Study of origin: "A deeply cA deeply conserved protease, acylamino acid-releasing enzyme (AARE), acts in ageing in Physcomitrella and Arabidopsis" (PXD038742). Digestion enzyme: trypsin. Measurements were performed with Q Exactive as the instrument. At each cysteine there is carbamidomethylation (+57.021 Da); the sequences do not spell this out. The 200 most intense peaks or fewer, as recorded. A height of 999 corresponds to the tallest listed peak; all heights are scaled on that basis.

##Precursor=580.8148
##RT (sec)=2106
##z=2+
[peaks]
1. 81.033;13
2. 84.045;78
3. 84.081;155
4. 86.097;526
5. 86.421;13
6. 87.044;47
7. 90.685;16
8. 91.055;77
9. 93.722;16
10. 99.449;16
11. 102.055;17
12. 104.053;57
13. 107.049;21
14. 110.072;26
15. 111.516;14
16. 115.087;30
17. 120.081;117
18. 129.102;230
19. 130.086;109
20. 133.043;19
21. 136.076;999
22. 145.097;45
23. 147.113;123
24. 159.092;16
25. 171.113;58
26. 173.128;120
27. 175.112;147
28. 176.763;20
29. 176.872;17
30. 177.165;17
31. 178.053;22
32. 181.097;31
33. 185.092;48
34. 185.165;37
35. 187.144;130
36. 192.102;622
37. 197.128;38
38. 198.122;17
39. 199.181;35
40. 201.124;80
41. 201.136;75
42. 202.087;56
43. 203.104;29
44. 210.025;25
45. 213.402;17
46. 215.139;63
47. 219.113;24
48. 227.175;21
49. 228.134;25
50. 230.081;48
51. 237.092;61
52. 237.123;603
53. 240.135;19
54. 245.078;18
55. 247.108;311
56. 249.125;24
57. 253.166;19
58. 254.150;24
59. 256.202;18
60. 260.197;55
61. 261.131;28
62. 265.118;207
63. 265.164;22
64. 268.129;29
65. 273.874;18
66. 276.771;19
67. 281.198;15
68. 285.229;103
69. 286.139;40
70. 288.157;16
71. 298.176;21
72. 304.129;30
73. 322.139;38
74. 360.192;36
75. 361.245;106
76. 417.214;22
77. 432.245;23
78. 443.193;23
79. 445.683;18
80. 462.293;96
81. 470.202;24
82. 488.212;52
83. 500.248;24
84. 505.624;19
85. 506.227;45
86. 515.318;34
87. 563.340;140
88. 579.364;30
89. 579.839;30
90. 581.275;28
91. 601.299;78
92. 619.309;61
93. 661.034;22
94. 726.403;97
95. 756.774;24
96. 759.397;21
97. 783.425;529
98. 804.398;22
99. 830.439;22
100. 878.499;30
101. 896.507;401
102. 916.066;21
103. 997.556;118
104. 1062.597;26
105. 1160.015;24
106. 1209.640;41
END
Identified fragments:
ion	m/z
y1 +K	147.11
y2 +L	260.20
y3 +T	361.25
y4 +T	462.29
y5 +T	563.34
y6 +Y	726.40
y7 +G	783.43
y8 +L	896.51
y9 +T	997.56
b2 +YT	265.12
y1-H2O	129.10
y1-NH3	130.09
y8-H2O	878.50
b2-H2O	247.11
b3-H2O	360.19
b4-H2O	417.21
a2	237.12
int(LG)	171.11
int(TT-H2O)	185.09
int(TL-CO)	187.14
int(TL-H2O)	197.13
int(TT)	203.10
int(TL)	215.14
int(GYT-H2O)	304.13
int(GYT)	322.14
K-NH3 immonium	84.08
L/I immonium	86.10
Y immonium	136.08
Candidate peptides: {"YTLGYTTTLK": "99%"}
Mass error: +2.2 ppm | Intensity explained: 62% | Bond coverage: 9 of 9 | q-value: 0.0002 | Precursor neutral mass: 1159.615 Da | Order not shown by the fragments: none